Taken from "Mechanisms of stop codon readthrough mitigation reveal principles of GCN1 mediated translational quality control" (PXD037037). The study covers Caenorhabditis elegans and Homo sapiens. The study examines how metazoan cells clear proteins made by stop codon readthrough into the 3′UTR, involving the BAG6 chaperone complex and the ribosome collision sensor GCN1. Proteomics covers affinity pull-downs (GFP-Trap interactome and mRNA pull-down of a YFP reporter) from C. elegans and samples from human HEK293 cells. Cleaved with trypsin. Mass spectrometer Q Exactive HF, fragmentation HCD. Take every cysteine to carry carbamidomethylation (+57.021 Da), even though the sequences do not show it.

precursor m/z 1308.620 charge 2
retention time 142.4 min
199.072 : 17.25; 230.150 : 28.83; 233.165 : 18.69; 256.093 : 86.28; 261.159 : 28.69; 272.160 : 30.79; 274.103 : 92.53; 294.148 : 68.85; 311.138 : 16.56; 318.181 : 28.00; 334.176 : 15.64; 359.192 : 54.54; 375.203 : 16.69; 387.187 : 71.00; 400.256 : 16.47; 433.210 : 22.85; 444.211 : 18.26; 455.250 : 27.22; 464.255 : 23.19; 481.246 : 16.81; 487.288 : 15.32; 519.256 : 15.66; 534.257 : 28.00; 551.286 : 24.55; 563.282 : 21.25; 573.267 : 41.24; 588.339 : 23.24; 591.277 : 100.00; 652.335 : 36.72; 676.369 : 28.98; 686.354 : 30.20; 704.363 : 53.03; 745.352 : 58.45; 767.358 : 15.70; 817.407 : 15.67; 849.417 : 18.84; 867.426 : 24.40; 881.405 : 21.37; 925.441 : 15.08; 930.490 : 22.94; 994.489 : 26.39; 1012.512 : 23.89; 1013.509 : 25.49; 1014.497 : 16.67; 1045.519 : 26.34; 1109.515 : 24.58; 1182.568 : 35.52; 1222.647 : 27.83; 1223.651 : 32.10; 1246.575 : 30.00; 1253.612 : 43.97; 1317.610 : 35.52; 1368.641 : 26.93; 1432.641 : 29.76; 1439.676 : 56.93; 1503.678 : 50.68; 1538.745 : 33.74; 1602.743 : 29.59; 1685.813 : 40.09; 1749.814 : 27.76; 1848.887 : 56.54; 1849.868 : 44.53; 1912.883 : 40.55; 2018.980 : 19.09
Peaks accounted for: {"294.148": "y2 +M[Oxidation]K", "464.255": "y4 +GI", "551.286": "y5 +S", "652.335": "y6 +T", "767.358": "y7 +D", "881.405": "y8 +N", "994.489": "y9 +L", "1109.515": "y10 +D", "1246.575": "y11 +H", "1317.610": "y12 +A", "1432.641": "y13 +D", "1503.678": "y14 +A", "1602.743": "y15 +V", "1749.814": "y16 +F", "1912.883": "y17 +Y", "274.103": "b3 +DTG", "387.187": "b4 +L", "534.257": "b5 +F", "591.277": "b6 +G", "704.363": "b7 +I", "867.426": "b8 +Y", "1014.497": "b9 +F", "1849.868": "b17", "925.441": "b17(2+)", "230.150": "y2-64", "400.256": "y4-64", "487.288": "y5-64", "588.339": "y6-64", "817.407": "y8-64", "930.490": "y9-64", "1045.519": "y10-64", "1182.568": "y11-64", "1253.612": "y12-64", "1368.641": "y13-64", "1439.676": "y14-64", "1538.745": "y15-64", "1685.813": "y16-64", "1848.887": "y17-64", "2018.980": "y19-64", "199.072": "b2-18", "256.093": "b3-18", "573.267": "b6-18", "686.354": "b7-18", "849.417": "b8-18", "359.192": "a4", "563.282": "a6", "676.369": "a7", "233.165": "int(LF-28)", "261.159": "int(LF)", "272.160": "int(TGL)", "311.138": "int(YF)", "318.181": "int(GLF)", "334.176": "int(GIY)", "375.203": "int(GLFG)", "433.210": "int(FVAD)", "444.211": "int(LNDT)", "481.246": "int(FGIY)"}
Candidates:
1. DTGLFGIYFVADAHDLNDTSGIM[Oxidation]K [99%]
Modified residues: oxidation on M23
Share of listed intensity explained: 90%
Bonds covered: 19 of 23
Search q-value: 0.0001
From protein: Cytochrome b-c1 complex subunit 1, mitochondrial (ucr-1, P98080)
Residues: 338-361
Observed mass: 2615.225 Da
Residues whose order the peaks leave open: D1-G3, G21-I22, M23-K24